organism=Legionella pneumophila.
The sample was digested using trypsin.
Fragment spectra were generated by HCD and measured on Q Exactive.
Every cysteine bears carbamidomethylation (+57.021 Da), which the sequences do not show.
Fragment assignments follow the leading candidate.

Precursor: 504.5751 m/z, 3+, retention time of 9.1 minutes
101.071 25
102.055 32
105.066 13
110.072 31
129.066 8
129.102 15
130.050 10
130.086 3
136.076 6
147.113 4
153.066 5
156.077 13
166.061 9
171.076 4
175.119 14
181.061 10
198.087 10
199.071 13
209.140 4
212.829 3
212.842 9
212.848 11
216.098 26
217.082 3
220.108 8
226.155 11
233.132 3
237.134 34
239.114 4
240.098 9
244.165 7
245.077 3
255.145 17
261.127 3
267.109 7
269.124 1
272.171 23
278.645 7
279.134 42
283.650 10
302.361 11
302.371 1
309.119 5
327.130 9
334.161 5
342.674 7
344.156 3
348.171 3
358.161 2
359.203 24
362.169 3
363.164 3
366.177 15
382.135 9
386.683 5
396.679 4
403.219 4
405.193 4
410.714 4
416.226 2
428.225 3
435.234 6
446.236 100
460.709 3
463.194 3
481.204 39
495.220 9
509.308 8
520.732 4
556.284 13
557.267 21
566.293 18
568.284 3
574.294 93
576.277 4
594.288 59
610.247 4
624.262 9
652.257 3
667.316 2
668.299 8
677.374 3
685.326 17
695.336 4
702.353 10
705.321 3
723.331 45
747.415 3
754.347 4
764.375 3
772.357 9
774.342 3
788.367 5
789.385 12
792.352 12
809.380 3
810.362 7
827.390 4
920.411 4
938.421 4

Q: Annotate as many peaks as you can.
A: 175.119 [y1 +R], 272.171 [y2 +P], 359.203 [y3 +S], 446.236 [y4 +S], 574.294 [y5 +Q], 702.353 [y6 +Q], 789.385 [y7 +S], 237.134 [b2 +VH], 366.177 [b3 +E], 481.204 [b4 +D], 594.288 [b5 +I], 723.331 [b6 +E], 362.169 [b6^2], 810.362 [b7 +S], 938.421 [b8 +Q], 255.145 [y2-NH3], 428.225 [y4-H2O], 556.284 [y5-H2O], 557.267 [y5-NH3], 278.645 [y5-H2O^2], 685.326 [y6-NH3], 342.674 [y6-H2O^2], 772.357 [y7-NH3], 386.683 [y7-NH3^2], 348.171 [b3-H2O], 463.194 [b4-H2O], 576.277 [b5-H2O], 705.321 [b6-H2O], 792.352 [b7-H2O], 396.679 [b7-H2O^2], 920.411 [b8-H2O], 460.709 [b8-H2O^2], 209.140 [a2], 566.293 [a5], 695.336 [a6], 198.087 [internal SQ-H2O], 199.071 [internal ES-H2O], 216.098 [internal SQ], 217.082 [internal ES], 239.114 [internal HE-CO], 245.077 [internal ED], 267.109 [internal HE], 344.156 [internal SQQ], 358.161 [internal EDI], 382.135 [internal HED], 495.220 [internal HEDI], 101.071 [immonium Q], 102.055 [immonium E], 110.072 [immonium H]

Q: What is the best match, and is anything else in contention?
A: VHEDIESQQSSPR
Confidence: 99%

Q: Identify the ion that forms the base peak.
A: mz=446.236; ion=y4; description=the last 4 residues (SSPR), charge 1+

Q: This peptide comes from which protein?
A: Uncharacterized protein (C3928_03090, A0A2S6F5W9), residues 479 to 491; the same sequence is also encoded elsewhere (other genes: 1).

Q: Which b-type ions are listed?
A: b2, b3, b4, b5, b6, b7 and b8.

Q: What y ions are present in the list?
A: y1, y2, y3, y4, y5, y6 and y7.